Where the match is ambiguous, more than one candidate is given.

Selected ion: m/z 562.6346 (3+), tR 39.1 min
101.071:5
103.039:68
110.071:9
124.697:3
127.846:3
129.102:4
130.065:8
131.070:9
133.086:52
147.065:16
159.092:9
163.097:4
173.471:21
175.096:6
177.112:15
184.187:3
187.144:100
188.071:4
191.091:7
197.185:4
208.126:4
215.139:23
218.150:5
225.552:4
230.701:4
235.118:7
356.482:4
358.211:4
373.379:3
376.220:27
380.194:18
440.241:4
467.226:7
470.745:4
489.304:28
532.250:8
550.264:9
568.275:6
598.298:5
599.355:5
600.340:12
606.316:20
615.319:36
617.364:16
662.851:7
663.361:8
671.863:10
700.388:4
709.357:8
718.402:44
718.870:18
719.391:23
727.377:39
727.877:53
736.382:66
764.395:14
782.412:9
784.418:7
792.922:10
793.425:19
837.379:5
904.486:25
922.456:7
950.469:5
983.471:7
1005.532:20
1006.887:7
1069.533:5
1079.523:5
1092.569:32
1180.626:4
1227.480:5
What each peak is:
mz,ion
218.150,y2
376.220,y4
489.304,y5
617.364,y6
718.402,y7
904.486,y8
1005.532,y9
1092.569,y10
615.319,y11(2+)
671.863,y12(2+)
736.382,y13(2+)
792.922,y14(2+)
215.139,b2
782.412,b7
1069.533,b9
129.102,y1-18
358.211,y4-18
599.355,y6-18
600.340,y6-17
606.316,y11-18(2+)
662.851,y12-18(2+)
727.377,y13-18(2+)
727.877,y13-17(2+)
784.418,y14-17(2+)
764.395,b7-18
950.469,b8-18
187.144,a2
380.194,internal ELH
467.226,internal ELHS
101.071,immonium Q
110.071,immonium H
159.092,immonium W
793.425,y14(2+) iso1
Ranked matches:
1) TIELHSTWTQIGTAK	very strong, 99%
Chemical formula: C75H120N20O24
Monoisotopic mass: 1684.8784 Da
Mass error: +2.1 ppm
Explained intensity: 64%
Backbone bonds with an ion: 12 of 14
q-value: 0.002
Protein's organism: Schizosaccharomyces japonicus
Observed mass: 1684.882 Da
Cleavage: one end was not made by the enzyme
Residues whose order the peaks leave open: G12-T13, A14-K15

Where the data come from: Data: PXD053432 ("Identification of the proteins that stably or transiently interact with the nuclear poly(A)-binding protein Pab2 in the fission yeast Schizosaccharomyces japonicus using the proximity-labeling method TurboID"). The specimen is from Schizosaccharomyces japonicus. Sample details: material: vegetative cells; genotype: parental strain (untagged); treatment: no bait (parental control); extract: streptavidin enrichment of biotinylated proteins. Enzyme used for proteolysis: trypsin. Fragmentation by HCD; spectra measured on Orbitrap Fusion.